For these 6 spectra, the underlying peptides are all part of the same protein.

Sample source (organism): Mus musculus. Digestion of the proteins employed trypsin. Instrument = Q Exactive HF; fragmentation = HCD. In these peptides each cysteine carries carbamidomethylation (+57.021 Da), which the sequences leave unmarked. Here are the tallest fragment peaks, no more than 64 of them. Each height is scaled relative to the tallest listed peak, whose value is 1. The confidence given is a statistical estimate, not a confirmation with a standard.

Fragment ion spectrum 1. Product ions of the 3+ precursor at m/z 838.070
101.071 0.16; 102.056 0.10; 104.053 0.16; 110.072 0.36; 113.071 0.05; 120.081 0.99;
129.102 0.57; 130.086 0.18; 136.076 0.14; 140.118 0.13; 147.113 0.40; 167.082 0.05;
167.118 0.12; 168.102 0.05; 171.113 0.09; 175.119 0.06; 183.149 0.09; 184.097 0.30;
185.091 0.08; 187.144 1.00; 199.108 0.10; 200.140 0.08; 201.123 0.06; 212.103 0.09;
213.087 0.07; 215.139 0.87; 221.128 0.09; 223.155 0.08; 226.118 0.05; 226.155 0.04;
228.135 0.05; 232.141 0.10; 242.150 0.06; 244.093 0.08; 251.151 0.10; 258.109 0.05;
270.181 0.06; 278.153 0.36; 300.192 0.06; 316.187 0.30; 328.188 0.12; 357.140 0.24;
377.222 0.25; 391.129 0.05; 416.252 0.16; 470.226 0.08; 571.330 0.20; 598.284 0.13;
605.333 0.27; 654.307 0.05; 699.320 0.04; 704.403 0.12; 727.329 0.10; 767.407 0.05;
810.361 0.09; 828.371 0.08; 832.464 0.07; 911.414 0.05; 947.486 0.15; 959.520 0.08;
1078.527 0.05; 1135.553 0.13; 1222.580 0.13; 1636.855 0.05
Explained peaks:
147.113 → y(1)
278.153 → y(2)
377.222 → y(3)
605.333 → y(4)
704.403 → y(5)
832.464 → y(6)
947.486 → y(7)
1078.527 → y(8)
1135.553 → y(9)
1222.580 → y(10)
215.139 → b(2)
316.187 → b(3)
129.102 → y(1)-H2O
130.086 → y(1)-NH3
654.307 → b(7)-H2O
187.144 → a(2)
167.082 → int. PS-H2O
171.113 → int. TP-CO
185.091 → int. PS
199.108 → int. TP
200.140 → int. QV-CO
228.135 → int. QV
242.150 → int. LQ
244.093 → int. DQ
258.109 → int. QE
300.192 → int. VK(succ)-CO
328.188 → int. VK(succ)
357.140 → int. PSGD
391.129 → int. SGMD
470.226 → int. PSGDL
598.284 → int. PSGDLQ
101.071 → imm(Q)
102.056 → imm(E)
104.053 → imm(M)
120.081 → imm(F)
Candidates, best first:
* TLTPSGDLQETFSGMDQVK(succ)VMK (99%)

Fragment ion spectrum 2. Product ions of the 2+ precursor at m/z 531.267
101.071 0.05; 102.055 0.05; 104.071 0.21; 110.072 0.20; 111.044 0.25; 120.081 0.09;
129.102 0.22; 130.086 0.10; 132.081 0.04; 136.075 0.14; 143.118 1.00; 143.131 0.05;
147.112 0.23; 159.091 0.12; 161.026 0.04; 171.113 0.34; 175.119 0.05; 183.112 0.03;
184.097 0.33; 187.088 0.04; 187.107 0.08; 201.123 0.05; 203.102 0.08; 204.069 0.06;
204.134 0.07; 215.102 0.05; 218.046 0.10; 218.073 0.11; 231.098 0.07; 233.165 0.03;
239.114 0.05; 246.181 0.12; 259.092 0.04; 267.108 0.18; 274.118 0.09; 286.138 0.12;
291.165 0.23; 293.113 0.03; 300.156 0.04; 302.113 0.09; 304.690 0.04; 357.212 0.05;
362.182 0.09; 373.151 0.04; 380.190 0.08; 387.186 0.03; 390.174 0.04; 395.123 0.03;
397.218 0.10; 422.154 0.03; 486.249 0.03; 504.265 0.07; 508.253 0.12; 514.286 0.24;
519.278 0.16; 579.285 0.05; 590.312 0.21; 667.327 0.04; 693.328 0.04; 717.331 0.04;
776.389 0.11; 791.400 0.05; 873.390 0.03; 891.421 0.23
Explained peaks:
147.112 → y(1)
204.134 → y(2)
291.165 → y(3)
519.278 → y(4)
590.312 → y(5)
776.389 → y(6)
891.421 → y(7)
171.113 → b(2)
286.138 → b(3)
129.102 → y(1)-H2O
130.086 → y(1)-NH3
187.107 → y(2)-NH3
380.190 → y(6)-NH3²⁺
143.118 → a(2)
215.102 → int. VD
274.118 → int. DW-CO
300.156 → int. AK(succ)
302.113 → int. DW
373.151 → int. DWA
387.186 → int. AK(succ)S
159.091 → imm(W)
Candidates, best first:
* AVDWAK(succ)SGK (99%)

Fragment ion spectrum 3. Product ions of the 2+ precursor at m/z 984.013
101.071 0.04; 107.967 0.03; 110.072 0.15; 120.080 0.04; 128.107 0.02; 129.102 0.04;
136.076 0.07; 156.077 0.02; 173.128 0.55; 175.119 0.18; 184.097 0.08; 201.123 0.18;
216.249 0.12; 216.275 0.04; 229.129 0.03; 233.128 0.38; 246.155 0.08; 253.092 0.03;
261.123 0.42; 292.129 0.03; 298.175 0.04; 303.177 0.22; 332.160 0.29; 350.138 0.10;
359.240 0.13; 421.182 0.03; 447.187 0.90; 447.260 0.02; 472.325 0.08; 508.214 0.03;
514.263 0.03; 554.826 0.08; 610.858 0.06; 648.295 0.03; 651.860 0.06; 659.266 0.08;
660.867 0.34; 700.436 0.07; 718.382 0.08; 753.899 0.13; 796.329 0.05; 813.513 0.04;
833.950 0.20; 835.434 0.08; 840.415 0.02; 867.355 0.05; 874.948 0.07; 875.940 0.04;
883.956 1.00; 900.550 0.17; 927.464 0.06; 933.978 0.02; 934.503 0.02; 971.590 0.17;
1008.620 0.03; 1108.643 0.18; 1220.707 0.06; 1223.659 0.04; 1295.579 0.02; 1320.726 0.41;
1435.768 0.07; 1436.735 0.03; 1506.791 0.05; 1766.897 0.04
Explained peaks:
175.119 → y(1)
246.155 → y(2)
359.240 → y(3)
472.325 → y(4)
700.436 → y(5)
813.513 → y(6)
900.550 → y(7)
971.590 → y(8)
1108.643 → y(9)
554.826 → y(9)²⁺
1223.659 → y(10)
1320.726 → y(11)
660.867 → y(11)²⁺
1435.768 → y(12)
718.382 → y(12)²⁺
1506.791 → y(13)
753.899 → y(13)²⁺
835.434 → y(14)²⁺
1766.897 → y(15)
883.956 → y(15)²⁺
201.123 → b(2)
298.175 → b(3)
229.129 → y(2)-NH3
651.860 → y(11)-H2O²⁺
874.948 → y(15)-H2O²⁺
514.263 → b(5)-H2O
173.128 → a(2)
233.128 → int. PY-CO
253.092 → int. DH
261.123 → int. PY
332.160 → int. PYA
421.182 → int. PDHA
447.187 → int. PYAD
508.214 → int. PDHAS
659.266 → int. PYADPD
110.072 → imm(H)
136.076 → imm(Y)
Candidates, best first:
* TVPYADPDHASLK(succ)ILAR (99%)

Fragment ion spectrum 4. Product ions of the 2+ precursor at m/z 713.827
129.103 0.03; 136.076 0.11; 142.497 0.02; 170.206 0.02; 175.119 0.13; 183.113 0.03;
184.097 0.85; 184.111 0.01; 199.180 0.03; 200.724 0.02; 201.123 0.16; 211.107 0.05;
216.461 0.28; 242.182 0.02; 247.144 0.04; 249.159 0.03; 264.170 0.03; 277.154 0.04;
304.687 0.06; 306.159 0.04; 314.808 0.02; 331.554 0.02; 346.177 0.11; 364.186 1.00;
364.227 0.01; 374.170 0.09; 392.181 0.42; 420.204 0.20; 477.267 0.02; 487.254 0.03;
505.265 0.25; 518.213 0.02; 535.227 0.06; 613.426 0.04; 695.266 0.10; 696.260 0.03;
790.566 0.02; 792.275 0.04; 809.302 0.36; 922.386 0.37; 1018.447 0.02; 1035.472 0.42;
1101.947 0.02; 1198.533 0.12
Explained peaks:
175.119 → y(1)
306.159 → y(2)
420.204 → y(3)
535.227 → y(4)
695.266 → y(5)
809.302 → y(6)
922.386 → y(7)
1035.472 → y(8)
1198.533 → y(9)
392.181 → b(2)
505.265 → b(3)
792.275 → y(6)-NH3
1018.447 → y(8)-NH3
374.170 → b(2)-H2O
487.254 → b(3)-H2O
201.123 → a(1)
364.186 → a(2)
477.267 → a(3)
249.159 → int. YL-CO
277.154 → int. YL
136.076 → imm(Y)
Candidates, best first:
* K(succ)YLLNCDNMR (99%)

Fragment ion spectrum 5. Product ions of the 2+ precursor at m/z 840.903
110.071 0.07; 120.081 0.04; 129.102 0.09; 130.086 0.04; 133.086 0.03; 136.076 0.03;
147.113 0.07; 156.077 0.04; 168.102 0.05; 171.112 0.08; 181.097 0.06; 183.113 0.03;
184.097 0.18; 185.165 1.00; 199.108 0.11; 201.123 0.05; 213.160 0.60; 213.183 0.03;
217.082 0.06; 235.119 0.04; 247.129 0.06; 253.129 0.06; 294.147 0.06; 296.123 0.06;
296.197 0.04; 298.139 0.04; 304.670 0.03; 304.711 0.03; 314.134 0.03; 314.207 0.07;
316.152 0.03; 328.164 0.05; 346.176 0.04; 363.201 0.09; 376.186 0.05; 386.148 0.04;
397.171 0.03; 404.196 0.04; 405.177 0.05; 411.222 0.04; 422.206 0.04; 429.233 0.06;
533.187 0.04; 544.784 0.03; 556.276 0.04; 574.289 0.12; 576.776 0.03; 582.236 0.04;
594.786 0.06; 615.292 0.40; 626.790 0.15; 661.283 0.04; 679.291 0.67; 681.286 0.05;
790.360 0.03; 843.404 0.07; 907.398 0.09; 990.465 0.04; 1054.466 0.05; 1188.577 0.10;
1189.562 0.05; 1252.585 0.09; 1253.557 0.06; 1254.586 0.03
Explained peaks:
147.113 → y(1)
294.147 → y(2)
422.206 → y(3)
582.236 → y(4)
679.291 → y(5)
907.398 → y(6)
1054.466 → y(7)
626.790 → y(9)²⁺
213.160 → b(2)
314.207 → b(3)
429.233 → b(4)
129.102 → y(1)-H2O
130.086 → y(1)-NH3
404.196 → y(3)-H2O
405.177 → y(3)-NH3
615.292 → y(5)-CH4SO
843.404 → y(6)-CH4SO
990.465 → y(7)-CH4SO
1188.577 → y(9)-CH4SO
594.786 → y(9)-CH4SO²⁺
296.197 → b(3)-H2O
411.222 → b(4)-H2O
185.165 → a(2)
171.112 → int. PT-CO
181.097 → int. PT-H2O
183.113 → int. VT-H2O
199.108 → int. PT
201.123 → int. VT
217.082 → int. TD
296.123 → int. TDP-H2O
298.139 → int. VTD-H2O
314.134 → int. TDP
316.152 → int. VTD
328.164 → int. PTF-H2O
346.176 → int. PTF
376.186 → int. FK(succ)
386.148 → int. PCQ
533.187 → int. PCQM(ox)
574.289 → int. PTFK(succ)
120.081 → imm(F)
Candidates, best first:
* LVTDPTFK(succ)PCQM(ox)K (99%)

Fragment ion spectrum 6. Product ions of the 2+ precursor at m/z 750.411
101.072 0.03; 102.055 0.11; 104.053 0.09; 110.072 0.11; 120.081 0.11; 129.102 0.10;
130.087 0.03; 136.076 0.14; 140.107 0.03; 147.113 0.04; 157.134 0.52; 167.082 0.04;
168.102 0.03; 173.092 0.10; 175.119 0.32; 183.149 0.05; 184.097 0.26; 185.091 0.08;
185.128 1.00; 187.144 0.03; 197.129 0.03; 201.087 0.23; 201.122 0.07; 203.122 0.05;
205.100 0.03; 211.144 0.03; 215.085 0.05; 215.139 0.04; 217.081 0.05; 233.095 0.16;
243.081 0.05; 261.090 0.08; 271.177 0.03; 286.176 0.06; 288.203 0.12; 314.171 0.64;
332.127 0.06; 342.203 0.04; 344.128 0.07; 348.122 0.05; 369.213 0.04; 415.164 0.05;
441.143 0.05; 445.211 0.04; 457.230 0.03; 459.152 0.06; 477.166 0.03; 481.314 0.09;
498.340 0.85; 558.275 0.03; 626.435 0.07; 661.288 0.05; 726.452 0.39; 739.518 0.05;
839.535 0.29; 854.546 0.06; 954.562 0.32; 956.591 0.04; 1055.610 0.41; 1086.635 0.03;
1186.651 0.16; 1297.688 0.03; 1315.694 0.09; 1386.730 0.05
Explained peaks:
175.119 → y(1)
288.203 → y(2)
498.340 → y(4)
726.452 → y(5)
839.535 → y(6)
954.562 → y(7)
1055.610 → y(8)
1186.651 → y(9)
1315.694 → y(10)
1386.730 → y(11)
185.128 → b(2)
314.171 → b(3)
445.211 → b(4)
661.288 → b(6)
271.177 → y(2)-NH3
481.314 → y(4)-NH3
1297.688 → y(10)-H2O
157.134 → a(2)
286.176 → a(3)
173.092 → int. AE-CO
183.149 → int. PI-CO
201.087 → int. AE
205.100 → int. MT-CO
211.144 → int. PI
215.085 → int. MT-H2O
217.081 → int. TD
233.095 → int. MT
243.081 → int. EM-H2O
261.090 → int. EM
332.127 → int. AEM
342.203 → int. IK(succ)
348.122 → int. MTD
457.230 → int. DIK(succ)
477.166 → int. EMTD
558.275 → int. TDIK(succ)
102.055 → imm(E)
104.053 → imm(M)
Candidates, best first:
* IAEMTDIK(succ)PILR (99%)

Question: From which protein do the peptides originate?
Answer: Presequence protease, mitochondrial (Pitrm1, Q8K411).

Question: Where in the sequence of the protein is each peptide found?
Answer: TLTPSGDLQETFSGMDQVKVMK (729-750), IAEMTDIKPILR (752-763), KYLLNCDNMR (770-779), LVTDPTFKPCQMK (841-853), TVPYADPDHASLKILAR (871-887), AVDWAKSGK (937-945).

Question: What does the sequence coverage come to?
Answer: 83 of 1036 residues (8%).